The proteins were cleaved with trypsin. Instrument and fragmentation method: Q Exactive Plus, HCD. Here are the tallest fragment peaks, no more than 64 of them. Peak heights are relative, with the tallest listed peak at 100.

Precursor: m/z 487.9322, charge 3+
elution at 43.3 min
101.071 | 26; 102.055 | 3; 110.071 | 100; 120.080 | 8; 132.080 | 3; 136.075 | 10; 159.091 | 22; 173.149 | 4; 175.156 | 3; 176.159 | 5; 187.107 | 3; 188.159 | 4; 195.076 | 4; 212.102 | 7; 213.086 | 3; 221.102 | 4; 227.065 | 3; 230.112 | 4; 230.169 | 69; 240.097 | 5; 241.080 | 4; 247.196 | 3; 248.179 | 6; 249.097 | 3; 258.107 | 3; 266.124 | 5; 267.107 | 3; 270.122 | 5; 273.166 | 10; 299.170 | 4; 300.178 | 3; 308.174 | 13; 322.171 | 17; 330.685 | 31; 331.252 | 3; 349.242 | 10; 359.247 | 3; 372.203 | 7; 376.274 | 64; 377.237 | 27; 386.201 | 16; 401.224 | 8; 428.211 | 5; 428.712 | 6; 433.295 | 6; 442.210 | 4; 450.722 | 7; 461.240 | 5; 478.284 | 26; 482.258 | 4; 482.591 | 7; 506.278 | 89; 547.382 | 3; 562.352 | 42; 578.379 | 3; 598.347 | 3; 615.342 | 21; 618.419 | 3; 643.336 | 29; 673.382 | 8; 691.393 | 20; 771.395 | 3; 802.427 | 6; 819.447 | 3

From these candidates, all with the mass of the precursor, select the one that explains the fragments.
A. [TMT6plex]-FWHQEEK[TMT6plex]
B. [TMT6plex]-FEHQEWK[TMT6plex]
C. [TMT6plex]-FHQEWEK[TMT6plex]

Best fit: B
In terms of matched b and y ions, the counts are 2 for A, 11 for B and 5 for C.

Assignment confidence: 0.99
Fragment assignments:
110.071  imm(H)
506.278  b2
230.169  cleaved tag
376.274  y1
562.352  y2
643.336  b3
377.237  b1
101.071  imm(Q)
478.284  a2
159.091  imm(W)
615.342  a3
691.393  y3
322.171  b3++
386.201  b4++
349.242  a1
273.166  y2-NH3++
401.224  y4-H2O++
673.382  y3-H2O
120.080  imm(F)
482.591  precursor-NH3+++ 13C
450.722  b5++
802.427  y4-NH3
266.124  internal-HQ
240.097  internal-QE-H2O
230.112  internal-QE-CO
482.258  precursor-NH3+++
442.210  b5-NH3++
249.097  internal-EH-H2O
267.107  internal-EH
771.395  b4
258.107  internal-QE
359.247  y1-NH3
819.447  y4
102.055  imm(E)